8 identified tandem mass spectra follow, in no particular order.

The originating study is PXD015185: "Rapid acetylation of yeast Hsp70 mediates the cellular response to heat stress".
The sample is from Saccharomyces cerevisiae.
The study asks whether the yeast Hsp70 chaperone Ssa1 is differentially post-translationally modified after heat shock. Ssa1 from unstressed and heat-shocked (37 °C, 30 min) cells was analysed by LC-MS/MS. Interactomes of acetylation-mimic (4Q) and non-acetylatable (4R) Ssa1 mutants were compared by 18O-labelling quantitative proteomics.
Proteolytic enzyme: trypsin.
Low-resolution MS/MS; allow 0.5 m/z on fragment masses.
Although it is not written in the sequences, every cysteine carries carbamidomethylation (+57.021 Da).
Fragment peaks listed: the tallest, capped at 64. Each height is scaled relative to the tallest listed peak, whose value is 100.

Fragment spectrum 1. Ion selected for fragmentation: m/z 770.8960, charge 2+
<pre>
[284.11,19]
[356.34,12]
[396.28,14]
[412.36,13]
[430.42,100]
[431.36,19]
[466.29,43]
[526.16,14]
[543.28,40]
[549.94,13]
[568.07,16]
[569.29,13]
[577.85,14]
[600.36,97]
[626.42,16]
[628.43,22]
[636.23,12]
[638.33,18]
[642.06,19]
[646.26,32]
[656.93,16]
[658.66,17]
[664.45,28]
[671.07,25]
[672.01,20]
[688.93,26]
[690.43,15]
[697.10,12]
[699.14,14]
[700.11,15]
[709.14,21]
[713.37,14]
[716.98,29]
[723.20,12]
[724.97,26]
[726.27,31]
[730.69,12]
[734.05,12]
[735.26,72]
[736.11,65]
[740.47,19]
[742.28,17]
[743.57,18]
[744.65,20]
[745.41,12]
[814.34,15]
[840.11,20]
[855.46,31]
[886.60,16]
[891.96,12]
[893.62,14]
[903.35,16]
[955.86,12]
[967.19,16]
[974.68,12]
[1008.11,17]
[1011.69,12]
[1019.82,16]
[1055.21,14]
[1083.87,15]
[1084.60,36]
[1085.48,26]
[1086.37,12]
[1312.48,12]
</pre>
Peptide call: KTLNPYWNETFK
Probability: 0.90
Fragment ions: 1084.60 is y8, 1085.48 is y8 isotope, 638.33 is y5, 903.35 is b7

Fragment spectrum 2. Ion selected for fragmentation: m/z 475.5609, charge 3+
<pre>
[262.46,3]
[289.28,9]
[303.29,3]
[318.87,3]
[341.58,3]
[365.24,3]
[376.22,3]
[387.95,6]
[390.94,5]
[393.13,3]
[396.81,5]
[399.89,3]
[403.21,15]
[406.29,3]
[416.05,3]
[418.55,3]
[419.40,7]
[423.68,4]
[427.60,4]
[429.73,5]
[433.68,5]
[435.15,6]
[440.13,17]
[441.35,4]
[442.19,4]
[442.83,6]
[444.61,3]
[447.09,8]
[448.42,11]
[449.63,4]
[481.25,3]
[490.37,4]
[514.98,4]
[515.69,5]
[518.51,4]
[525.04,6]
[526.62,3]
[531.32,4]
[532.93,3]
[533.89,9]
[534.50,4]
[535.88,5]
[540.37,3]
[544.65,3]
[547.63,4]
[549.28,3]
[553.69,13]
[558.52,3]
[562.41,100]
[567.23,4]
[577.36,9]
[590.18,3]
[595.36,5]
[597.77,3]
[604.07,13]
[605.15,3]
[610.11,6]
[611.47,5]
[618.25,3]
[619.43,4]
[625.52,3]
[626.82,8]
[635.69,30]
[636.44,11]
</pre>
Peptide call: GPM(ox)GSSTTLHHQR
Probability: 0.99
Fragment ions: 562.41 is y10²⁺, 635.69 is y11²⁺, 440.13 is y3, 533.89 is y9²⁺, 577.36 is y4, 289.28 is y4²⁺, 626.82 is y11-H2O²⁺, 447.09 is y7²⁺

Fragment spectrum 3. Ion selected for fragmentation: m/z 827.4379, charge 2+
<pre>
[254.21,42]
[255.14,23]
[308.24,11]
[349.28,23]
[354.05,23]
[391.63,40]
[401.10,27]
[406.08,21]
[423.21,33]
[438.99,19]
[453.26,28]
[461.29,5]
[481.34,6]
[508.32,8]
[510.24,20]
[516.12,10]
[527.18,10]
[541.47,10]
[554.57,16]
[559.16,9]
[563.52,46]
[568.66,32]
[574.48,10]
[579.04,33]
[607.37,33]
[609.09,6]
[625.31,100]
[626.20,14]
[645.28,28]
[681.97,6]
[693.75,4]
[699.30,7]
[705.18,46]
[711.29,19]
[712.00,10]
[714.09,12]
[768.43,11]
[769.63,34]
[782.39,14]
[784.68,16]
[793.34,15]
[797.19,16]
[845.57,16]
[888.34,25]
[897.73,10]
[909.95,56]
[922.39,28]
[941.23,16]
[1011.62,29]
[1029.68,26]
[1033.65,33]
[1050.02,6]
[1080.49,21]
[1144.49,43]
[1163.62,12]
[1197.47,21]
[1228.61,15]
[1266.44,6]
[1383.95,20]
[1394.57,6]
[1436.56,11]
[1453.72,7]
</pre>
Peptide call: SIANAFQIAIDTYAR
Probability: 0.90
Fragment ions: 625.31 is y5, 1144.49 is b11, 254.21 is b3-H2O, 1011.62 is b10-H2O, 922.39 is y8, 1029.68 is b10, 1197.47 is y10, 510.24 is y4, 845.57 is b8, 1228.61 is b12-NH3, 626.20 is y5 isotope, 1453.72 is y13

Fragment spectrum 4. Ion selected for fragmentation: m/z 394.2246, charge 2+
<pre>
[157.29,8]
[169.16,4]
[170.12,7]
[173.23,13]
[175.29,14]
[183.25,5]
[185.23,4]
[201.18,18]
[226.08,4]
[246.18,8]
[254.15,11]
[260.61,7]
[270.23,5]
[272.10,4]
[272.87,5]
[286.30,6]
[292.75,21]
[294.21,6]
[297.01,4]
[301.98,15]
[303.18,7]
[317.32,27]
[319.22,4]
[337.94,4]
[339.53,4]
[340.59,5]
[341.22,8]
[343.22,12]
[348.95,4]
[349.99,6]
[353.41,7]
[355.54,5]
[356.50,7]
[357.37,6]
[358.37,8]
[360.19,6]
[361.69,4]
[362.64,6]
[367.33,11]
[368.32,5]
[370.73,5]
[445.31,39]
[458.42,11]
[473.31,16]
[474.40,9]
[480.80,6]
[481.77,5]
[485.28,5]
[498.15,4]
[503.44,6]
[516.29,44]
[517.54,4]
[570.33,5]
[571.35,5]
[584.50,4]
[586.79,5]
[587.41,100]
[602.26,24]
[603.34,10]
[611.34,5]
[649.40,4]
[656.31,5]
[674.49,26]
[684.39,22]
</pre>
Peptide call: LSAAQAAR
Probability: 0.99
Fragment ions: 587.41 is y6, 516.29 is y5, 445.31 is y4, 317.32 is y3, 674.49 is y7, 201.18 is b2, 175.29 is y1, 173.23 is a2, 343.22 is b4, 254.15 is b3-H2O, 246.18 is y2, 570.33 is y6-NH3, 183.25 is b2-H2O

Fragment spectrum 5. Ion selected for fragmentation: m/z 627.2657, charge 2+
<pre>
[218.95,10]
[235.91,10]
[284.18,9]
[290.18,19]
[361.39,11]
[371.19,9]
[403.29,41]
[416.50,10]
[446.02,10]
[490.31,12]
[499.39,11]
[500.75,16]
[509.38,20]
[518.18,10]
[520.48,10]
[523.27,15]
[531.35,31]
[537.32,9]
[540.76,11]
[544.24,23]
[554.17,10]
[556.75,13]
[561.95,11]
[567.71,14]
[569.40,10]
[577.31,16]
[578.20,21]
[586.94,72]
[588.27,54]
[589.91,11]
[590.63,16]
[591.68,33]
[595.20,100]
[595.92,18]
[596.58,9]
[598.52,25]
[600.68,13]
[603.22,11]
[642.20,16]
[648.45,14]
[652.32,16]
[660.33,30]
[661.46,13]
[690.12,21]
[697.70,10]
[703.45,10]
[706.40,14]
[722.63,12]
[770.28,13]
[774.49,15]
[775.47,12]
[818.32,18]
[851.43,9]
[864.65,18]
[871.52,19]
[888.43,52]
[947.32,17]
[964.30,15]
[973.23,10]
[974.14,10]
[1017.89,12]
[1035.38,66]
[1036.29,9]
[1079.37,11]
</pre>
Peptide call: AM(ox)M(ox)NNEQIDR
Probability: 0.99
Fragment ions: 1035.38 is y8, 888.43 is y7, 403.29 is y3, 591.68 is y9²⁺, 531.35 is y4, 660.33 is y5, 290.18 is y2, 774.49 is y6, 661.46 is y5 isotope, 1079.37 is b9, 851.43 is b7, 1036.29 is y8 isotope

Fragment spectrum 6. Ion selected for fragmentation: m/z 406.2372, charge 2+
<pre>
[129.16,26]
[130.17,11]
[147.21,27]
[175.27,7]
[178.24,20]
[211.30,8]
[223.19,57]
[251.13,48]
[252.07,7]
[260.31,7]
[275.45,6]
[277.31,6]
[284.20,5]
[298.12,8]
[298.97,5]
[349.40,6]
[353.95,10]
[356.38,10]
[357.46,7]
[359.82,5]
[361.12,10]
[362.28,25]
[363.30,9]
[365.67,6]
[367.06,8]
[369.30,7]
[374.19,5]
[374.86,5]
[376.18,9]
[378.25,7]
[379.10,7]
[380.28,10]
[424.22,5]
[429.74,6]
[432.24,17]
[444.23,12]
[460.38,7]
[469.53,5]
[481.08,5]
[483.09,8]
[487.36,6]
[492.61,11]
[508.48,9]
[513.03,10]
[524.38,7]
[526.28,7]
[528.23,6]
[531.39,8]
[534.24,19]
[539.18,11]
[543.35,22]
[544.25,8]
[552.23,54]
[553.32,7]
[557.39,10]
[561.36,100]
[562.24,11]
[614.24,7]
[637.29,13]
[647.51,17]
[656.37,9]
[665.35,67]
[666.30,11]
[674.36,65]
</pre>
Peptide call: HIETAIK
Probability: 0.99
Fragment ions: 561.36 is y5, 665.35 is b6, 674.36 is y6, 223.19 is a2, 552.23 is b5, 251.13 is b2, 147.21 is y1, 129.16 is y1-H2O, 543.35 is y5-H2O, 534.24 is b5-H2O, 432.24 is y4, 562.24 is y5 isotope, 666.30 is b6 isotope, 380.28 is b3, 656.37 is y6-H2O, 260.31 is y2, 553.32 is b5 isotope

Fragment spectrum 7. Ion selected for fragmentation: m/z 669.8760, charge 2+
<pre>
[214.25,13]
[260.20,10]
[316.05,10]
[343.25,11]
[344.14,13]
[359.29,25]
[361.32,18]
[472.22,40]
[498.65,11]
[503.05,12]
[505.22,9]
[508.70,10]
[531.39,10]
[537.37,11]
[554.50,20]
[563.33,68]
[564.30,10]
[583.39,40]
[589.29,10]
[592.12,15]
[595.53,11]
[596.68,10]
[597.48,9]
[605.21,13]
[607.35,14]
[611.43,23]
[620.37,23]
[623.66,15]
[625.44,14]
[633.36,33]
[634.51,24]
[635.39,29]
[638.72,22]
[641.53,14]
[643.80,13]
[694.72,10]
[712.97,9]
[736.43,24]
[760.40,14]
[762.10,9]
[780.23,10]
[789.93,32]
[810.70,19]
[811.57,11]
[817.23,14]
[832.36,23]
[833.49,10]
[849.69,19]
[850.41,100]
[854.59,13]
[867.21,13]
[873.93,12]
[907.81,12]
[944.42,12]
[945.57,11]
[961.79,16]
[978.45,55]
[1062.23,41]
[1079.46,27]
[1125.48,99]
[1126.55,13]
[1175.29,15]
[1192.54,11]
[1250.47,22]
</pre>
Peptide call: VNFQNTYIVLK
Probability: 0.99
Fragment ions: 850.41 is y7, 1125.48 is y9, 563.33 is y9²⁺, 978.45 is y8, 472.22 is y4, 635.39 is y5, 1079.46 is b9, 359.29 is y3, 736.43 is y6, 620.37 is y10²⁺, 344.14 is b3-NH3, 867.21 is b7, 1126.55 is y9 isotope, 1192.54 is b10, 260.20 is y2

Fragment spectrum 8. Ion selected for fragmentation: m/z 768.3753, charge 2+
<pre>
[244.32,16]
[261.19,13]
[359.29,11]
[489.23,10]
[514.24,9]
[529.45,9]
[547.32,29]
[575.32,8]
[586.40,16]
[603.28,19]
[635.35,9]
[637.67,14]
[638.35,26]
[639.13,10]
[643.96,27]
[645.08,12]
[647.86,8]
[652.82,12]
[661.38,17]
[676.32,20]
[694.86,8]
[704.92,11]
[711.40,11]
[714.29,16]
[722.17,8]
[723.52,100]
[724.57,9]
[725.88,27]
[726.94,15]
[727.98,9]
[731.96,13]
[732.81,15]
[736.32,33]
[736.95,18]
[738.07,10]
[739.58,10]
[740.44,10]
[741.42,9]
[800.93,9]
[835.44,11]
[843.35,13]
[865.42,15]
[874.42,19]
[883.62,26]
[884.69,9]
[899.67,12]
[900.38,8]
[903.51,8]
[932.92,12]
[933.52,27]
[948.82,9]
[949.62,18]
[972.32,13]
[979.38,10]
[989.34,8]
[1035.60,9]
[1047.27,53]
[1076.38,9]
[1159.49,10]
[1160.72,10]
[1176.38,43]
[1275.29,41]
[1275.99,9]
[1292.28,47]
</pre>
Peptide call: FLVENWAESTDPK
Probability: 0.99
Fragment ions: 1047.27 is y9, 1292.28 is b11, 1176.38 is y10, 1275.29 is y11, 547.32 is y5, 933.52 is y8, 638.35 is y11²⁺, 676.32 is y6, 603.28 is b5, 244.32 is y2, 586.40 is b5-NH3, 261.19 is b2, 972.32 is b8-NH3, 843.35 is b7-NH3, 359.29 is y3, 489.23 is b4, 1159.49 is b10-H2O or y10-NH3, 1076.38 is b9, 575.32 is a5, 694.86 is y12²⁺, 989.34 is b8